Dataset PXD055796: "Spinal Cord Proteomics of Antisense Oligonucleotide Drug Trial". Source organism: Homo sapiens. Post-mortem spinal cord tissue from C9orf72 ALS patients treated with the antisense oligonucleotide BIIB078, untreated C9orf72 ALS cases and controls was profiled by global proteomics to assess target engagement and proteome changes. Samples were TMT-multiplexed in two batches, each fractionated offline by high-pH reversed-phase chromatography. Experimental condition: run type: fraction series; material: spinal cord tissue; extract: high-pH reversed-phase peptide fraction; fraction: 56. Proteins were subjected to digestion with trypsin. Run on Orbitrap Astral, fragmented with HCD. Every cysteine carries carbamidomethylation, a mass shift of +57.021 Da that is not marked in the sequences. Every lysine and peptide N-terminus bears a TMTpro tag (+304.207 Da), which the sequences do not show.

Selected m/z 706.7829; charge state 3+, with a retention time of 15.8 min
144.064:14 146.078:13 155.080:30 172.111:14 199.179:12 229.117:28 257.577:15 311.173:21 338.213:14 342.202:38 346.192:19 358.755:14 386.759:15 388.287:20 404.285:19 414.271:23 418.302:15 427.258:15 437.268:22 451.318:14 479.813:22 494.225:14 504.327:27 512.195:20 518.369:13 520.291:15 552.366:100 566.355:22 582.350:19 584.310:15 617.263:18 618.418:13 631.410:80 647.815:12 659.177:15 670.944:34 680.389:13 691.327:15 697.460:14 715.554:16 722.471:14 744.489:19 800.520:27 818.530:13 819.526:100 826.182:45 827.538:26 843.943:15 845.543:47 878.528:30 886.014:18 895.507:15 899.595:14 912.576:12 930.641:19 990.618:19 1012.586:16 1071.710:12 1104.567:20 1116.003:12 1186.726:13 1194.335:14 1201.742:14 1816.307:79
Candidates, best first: {"VLNLTLIDLPGITK": "99%"}
Formula: C86[13C]14H174N18[15N]4O26
Calculated monoisotopic mass: 2117.3321 Da
Error: -2.5 ppm
Intensity explained: 32%
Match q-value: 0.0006
Specificity: one end was not made by the enzyme
Fragment assignments:
| m/z | ion |
|---|---|
| 451.318 | y1+ +K |
| 552.366 | y2+ +T |
| 722.471 | y4+ +GI |
| 819.526 | y5+ +P |
| 404.285 | b1+ +V |
| 631.410 | b3+ +LN |
| 744.489 | b4+ +L |
| 845.543 | b5+ +T |
| 1071.710 | b7+ +LI |
| 1186.726 | b8+ +D |
| 827.538 | b5-H2O+ |
| 342.202 | LID internal |